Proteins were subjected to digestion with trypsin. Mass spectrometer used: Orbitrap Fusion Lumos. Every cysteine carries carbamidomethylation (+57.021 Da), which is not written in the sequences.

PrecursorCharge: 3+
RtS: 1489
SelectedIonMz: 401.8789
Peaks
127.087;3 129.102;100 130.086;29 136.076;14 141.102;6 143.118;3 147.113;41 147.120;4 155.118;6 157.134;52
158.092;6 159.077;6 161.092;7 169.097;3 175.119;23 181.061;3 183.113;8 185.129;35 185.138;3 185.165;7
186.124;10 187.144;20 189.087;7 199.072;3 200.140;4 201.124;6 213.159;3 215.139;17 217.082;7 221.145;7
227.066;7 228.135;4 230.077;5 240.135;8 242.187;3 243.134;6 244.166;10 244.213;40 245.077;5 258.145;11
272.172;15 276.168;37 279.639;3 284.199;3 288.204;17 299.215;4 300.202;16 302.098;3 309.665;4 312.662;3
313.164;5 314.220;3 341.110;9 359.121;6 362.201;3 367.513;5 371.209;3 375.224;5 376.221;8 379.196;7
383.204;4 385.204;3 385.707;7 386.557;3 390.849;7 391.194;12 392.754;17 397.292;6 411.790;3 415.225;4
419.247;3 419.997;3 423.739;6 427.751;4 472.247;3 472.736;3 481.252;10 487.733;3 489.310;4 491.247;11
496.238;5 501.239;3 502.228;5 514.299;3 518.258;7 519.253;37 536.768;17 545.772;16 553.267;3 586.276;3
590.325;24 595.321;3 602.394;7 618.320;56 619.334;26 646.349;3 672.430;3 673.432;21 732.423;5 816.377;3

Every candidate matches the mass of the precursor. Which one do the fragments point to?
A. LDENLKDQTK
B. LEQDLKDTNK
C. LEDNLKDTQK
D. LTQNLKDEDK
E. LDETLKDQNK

Choice C (LEDNLKDTQK). Ion matches (b and y): 7 for A, 6 for B, 9 for C, 3 for D and 4 for E.

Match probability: 0.99
Annotation: 129.102: y1-H2O | 130.086: y1-NH3 | 147.113: y1 | 215.139: a2 | 243.134: b2 | 258.145: y2-NH3 | 341.110: EDN-H2O internal | 359.121: EDN internal | 376.221: y3 | 415.225: y7-NH3(2+) | 423.739: y7(2+) | 472.247: y8-H2O(2+) | 472.736: y8-NH3(2+) | 481.252: y8(2+) | 491.247: y4 | 536.768: y9-H2O(2+) | 545.772: y9(2+) | 619.334: y5 | 732.423: y6